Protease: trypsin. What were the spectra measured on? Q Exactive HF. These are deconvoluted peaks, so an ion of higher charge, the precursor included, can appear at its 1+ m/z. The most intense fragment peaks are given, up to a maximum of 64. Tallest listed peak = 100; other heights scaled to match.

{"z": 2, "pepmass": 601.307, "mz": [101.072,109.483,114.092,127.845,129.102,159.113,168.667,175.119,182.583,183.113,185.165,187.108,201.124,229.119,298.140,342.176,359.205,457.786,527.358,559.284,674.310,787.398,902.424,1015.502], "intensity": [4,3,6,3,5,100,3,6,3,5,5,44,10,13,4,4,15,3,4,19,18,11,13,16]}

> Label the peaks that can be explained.
y1 +R at 175.12 | y3 +PS at 359.21 | y5 +AE at 559.28 | y6 +D at 674.31 | y7 +L at 787.40 | y8 +D at 902.42 | y9 +L at 1015.50 | b2 +SV at 187.11 | y3-NH3 at 342.18 | a2 at 159.11 | int LD-CO at 201.12 | int LD at 229.12 | int AEP at 298.14

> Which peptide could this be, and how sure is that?
SVLDLDAEPSR
Match confidence: high

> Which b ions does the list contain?
b2.

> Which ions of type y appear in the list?
y1, y3, y5, y6, y7, y8 and y9.